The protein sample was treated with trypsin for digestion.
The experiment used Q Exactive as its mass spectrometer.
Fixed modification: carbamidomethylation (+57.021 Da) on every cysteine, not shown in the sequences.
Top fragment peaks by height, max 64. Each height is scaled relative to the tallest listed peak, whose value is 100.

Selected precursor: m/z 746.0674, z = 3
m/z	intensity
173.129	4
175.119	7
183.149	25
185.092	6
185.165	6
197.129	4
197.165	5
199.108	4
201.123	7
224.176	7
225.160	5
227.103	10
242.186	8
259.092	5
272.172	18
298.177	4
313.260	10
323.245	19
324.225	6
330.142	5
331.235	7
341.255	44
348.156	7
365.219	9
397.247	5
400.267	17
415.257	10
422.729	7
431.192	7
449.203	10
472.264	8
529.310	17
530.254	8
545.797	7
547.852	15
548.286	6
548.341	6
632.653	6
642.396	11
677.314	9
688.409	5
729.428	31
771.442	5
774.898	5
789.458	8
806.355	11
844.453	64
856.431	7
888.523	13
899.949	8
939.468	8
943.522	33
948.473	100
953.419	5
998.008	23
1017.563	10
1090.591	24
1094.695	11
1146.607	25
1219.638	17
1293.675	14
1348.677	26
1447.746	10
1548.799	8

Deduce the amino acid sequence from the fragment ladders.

The uncharged mass of the precursor at m/z 746.0674 (3+) is 2235.180 Da.

y ions read from the C-terminal end; the starting point is water plus a proton (19.018):
y1 175.119: +156.101 = R
y2 272.172: +97.053 = P
y3 400.267: +128.095 = K
y4 529.310: +129.043 = E
y5 642.396: +113.086 = L/I
y6 729.428: +87.032 = S
y7 844.453: +115.025 = D
y8 943.522: +99.069 = V
y9 1090.591: +147.069 = F
y10 1219.638: +129.047 = E
y11 1348.677: +129.039 = E
y12 1447.746: +99.069 = V
y13 1548.799: +101.053 = T
Beyond the last y ion, up to the whole peptide (MH+): 687.39 = an unread stretch

b ions: N-terminus first, starting mass one proton (1.007):
b2 242.186: +241.179 = perhaps K + L/I (order unknown)
b3 341.255: +99.069 = V
b? 688.409: +347.154 = an unread stretch
b? 789.458: +101.049 = T
b? 888.523: +99.065 = V
b? 1017.563: +129.040 = E
b? 1146.607: +129.044 = E
b? 1293.675: +147.068 = F

Together the steps give <241.179>V<347.154>TVEEFVDSLEKPR, with each open stretch written as its mass. Mass does not tell L from I, so L stands for either.

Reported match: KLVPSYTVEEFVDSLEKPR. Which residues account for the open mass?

241.179: KL, 241.179 by calculation
347.154: PSY, 347.148 by calculation
Its calculated mass is 2235.179 Da, and the precursor gives 2235.180.

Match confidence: confident, 99%
Assigned peaks: 173.129 -> TV-CO internal | 175.119 -> y1 | 185.092 -> PS internal | 197.129 -> VP internal | 201.123 -> TV internal | 224.176 -> b2-H2O | 225.160 -> b2-NH3 | 242.186 -> b2 | 259.092 -> EE internal | 272.172 -> y2 | 313.260 -> a3 | 323.245 -> b3-H2O | 324.225 -> b3-NH3 | 330.142 -> PSY-H2O internal | 341.255 -> b3 | 348.156 -> PSY internal | 365.219 -> y6++ | 397.247 -> LVPS internal | 400.267 -> y3 | 422.729 -> y7++ | 449.203 -> PSYT internal | 472.264 -> y8++ | 529.310 -> y4 | 545.797 -> y9++ | 632.653 -> y16+++ | 642.396 -> y5 | 677.314 -> PSYTVE internal | 688.409 -> b6 | 729.428 -> y6 | 771.442 -> b7-H2O | 774.898 -> y13++ | 789.458 -> b7 | 844.453 -> y7 | 856.431 -> y14++ | 888.523 -> b8 | 899.949 -> y15++ | 939.468 -> y16-H2O++ | 943.522 -> y8 | 948.473 -> y16++ | 998.008 -> y17++ | 1017.563 -> b9 | 1090.591 -> y9 | 1146.607 -> b10 | 1219.638 -> y10 | 1293.675 -> b11 | 1348.677 -> y11 | 1447.746 -> y12 | 1548.799 -> y13